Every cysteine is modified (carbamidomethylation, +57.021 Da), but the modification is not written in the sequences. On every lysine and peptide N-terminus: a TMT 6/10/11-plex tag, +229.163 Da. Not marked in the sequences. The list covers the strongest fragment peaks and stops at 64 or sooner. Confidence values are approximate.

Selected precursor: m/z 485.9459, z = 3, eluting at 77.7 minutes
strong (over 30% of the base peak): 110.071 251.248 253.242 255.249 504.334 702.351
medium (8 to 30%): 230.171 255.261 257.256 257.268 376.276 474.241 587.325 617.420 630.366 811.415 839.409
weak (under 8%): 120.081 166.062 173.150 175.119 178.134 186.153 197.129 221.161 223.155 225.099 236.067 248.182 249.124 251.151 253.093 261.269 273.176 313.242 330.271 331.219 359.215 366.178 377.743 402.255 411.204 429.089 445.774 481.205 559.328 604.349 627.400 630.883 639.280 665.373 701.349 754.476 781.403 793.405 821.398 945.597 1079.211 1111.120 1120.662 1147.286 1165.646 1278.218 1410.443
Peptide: EDLDHLQK 99%
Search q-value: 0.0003
Neutral mass: 1454.816 Da
Fragment ions: 110.07 (immonium H) | 223.16 (int HL-CO) | 225.10 (int DH-CO) | 230.17 (cleaved tag) | 251.15 (int HL) | 253.09 (int DH) | 331.22 (a1) | 359.22 (b1) | 366.18 (int LDH) | 376.28 (y1) | 377.74 (y4 2+) | 411.20 (b5-H2O 2+) | 474.24 (b2) | 481.21 (int DLDH) | 504.33 (y2) | 559.33 (a3) | 587.33 (b3) | 617.42 (y3) | 702.35 (b4) | 754.48 (y4) | 811.42 (a5) | 821.40 (b5-H2O) | 839.41 (b5)

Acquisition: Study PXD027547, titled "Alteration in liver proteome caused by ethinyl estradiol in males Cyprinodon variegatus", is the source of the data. Sample from Cyprinodon variegatus. Conditions of this sample: run type: fraction series; material: liver; sex: male; TMT mix: 5 ethinyl estradiol 100 ng/L pools and 5 solvent control (DMSO) pools; time: 7 days exposure. Cleaved with trypsin. The experiment used LTQ Orbitrap Elite as its mass spectrometer.